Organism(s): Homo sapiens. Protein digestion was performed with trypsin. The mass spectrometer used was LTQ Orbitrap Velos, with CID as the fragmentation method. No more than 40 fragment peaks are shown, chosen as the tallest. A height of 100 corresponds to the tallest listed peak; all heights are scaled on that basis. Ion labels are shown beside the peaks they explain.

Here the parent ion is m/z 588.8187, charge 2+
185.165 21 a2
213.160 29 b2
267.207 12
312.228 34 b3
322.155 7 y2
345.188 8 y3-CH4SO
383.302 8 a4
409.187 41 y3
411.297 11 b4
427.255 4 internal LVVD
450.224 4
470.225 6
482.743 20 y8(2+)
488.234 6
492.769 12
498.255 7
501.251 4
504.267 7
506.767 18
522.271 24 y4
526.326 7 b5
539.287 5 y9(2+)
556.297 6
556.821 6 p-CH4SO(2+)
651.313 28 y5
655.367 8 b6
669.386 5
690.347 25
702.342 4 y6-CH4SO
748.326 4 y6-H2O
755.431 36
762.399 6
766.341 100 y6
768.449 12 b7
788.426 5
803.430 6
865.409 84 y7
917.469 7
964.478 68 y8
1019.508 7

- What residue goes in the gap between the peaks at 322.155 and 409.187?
  Delta = 87.032; match: serine (S) (residue mass 87.032).

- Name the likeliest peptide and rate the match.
  VLVVDQ[Deamidated]LSM[Oxidation]R - confident, 99%

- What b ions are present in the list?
  b2, b3, b4, b5, b6 and b7.

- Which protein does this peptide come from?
  Syntaxin-binding protein 1 (STXBP1, P61764), residues 30 to 39.